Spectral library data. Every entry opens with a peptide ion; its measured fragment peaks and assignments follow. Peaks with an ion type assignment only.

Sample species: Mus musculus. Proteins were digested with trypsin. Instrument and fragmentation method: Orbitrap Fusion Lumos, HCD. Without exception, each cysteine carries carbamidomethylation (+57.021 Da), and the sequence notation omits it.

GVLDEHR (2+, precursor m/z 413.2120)
129.10:999 "a2",
139.09:32 "b2-H2O",
157.10:190 "b2",
158.09:41 "y1-NH3",
175.12:366 "y1",
201.12:97 "internal LD-CO",
229.12:52 "internal LD",
294.17:56 "y2-H2O",
312.18:323 "y2",
335.17:206 "y5^2",
423.21:54 "y3-H2O",
441.22:254 "y3",
556.25:633 "y4",
651.31:55 "b6",
669.33:806 "y5"
Confidence in the match: 98%

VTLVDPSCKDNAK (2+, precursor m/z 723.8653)
129.10:69 "y1-H2O",
130.09:30 "y1-NH3",
147.11:65 "y1",
173.13:45 "a2",
183.11:112 "b2-H2O",
185.16:75 "internal LV-CO",
187.14:58 "internal TL-CO",
201.12:160 "b2",
213.16:42 "internal LV",
215.14:78 "internal TL",
296.20:470 "b3-H2O",
314.21:130 "b3",
328.19:91 "internal LVD",
332.19:42 "y3",
385.28:47 "a4",
413.28:54 "b4",
429.23:65 "internal TLVD",
460.22:236 "y8^2",
517.73:85 "y9^2",
528.30:77 "b5",
567.27:90 "y10^2",
588.24:39 "internal PSCKD",
623.81:215 "y11^2",
674.34:87 "y12^2",
715.35:50 "prec-NH3^2",
822.38:59 "y7",
902.41:96 "y8-NH3",
919.43:999 "y8",
1017.42:56 "y9-NH3",
1034.46:447 "y9",
1133.53:252 "y10",
1246.61:114 "y11"
Confidence in the match: 99%

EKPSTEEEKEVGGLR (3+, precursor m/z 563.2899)
175.12:114 "y1",
240.13:356 "b2-H2O",
401.18:37 "b7^2",
402.25:87 "y4",
415.18:42 "internal PSTE",
477.57:113 "y13^3",
501.31:68 "y5",
557.29:161 "prec-H2O^3",
614.81:35 "y11-H2O^2",
623.81:66 "y11^2",
630.36:103 "y6",
658.32:32 "y12-H2O^2",
667.34:115 "y12^2",
706.85:76 "y13-H2O^2",
715.86:999 "y13^2",
758.45:71 "y7",
887.49:50 "y8",
1016.55:58 "y9",
1170.52:65 "b10-NH3"
Confidence in the match: 99%

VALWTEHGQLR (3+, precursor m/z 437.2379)
143.12:423 "a2",
159.09:655 "W immonium",
171.11:458 "b2",
175.12:515 "y1",
305.68:187 "y5^2",
411.72:168 "y7-H2O^2",
420.72:294 "y7^2",
473.28:317 "y4",
505.25:375 "y8-NH3^2",
513.76:629 "y8^2",
570.30:322 "y9^2",
605.82:311 "y10^2",
610.35:510 "y5",
739.38:291 "y6",
840.43:999 "y7"
Confidence in the match: 99%

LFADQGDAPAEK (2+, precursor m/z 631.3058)
120.08:274 "F immonium",
129.10:100 "y1-H2O",
147.11:82 "y1",
233.16:999 "a2",
240.13:76 "internal APA",
258.15:98 "y2-H2O",
261.16:634 "b2",
298.14:90 "internal PAE",
332.20:136 "b3",
334.14:64 "internal FAD",
444.24:631 "y4",
515.28:322 "y5",
575.28:77 "b5",
687.34:440 "y7",
798.36:231 "y8-NH3",
815.38:230 "y8",
930.41:410 "y9",
1001.45:953 "y10",
1148.52:92 "y11"
Confidence in the match: 99%